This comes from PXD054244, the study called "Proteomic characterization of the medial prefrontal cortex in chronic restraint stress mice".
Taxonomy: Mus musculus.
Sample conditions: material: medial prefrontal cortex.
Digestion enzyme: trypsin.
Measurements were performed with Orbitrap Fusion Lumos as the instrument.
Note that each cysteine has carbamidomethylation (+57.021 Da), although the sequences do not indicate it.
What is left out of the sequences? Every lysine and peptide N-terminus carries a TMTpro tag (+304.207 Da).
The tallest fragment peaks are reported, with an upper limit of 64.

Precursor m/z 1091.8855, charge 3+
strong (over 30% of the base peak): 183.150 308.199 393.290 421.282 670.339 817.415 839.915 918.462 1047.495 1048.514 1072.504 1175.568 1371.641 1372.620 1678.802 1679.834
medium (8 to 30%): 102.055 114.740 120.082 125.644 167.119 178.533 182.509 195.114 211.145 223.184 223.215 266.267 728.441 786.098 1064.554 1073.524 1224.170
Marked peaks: int(PPI) at 308.199, b7 at 1175.568, b3 at 670.339, y15(2+) at 839.915, y12 at 1371.641, b6 at 1047.495, b4 at 817.415, int(PPII) at 421.282, b5 at 918.462, int(PI-CO) at 183.150, y15 at 1678.802, y9 at 1072.504, int(PP) at 195.114, imm. F at 120.082, int(PP-CO) at 167.119, int(PI) at 211.145, imm. E at 102.055
Rank 1: SYDFTEQPPIIPPLPSDSSSLLCYSR
Est. probability: 0.90
Modifications: only the fixed ones | Molecular formula: C141[13C]7H226N32[15N]2O47S | Error: +3.4 ppm | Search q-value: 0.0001 | From protein: Pleckstrin homology domain containing, family A member 5 (Plekha5, E9Q6H8) | Protein positions: 917-942 | Species: Mus musculus | Observed mass: 3272.635 Da | Residues the ladder does not order: S1-D3, P8-I11, P12-L14, P15-D17, S18-R26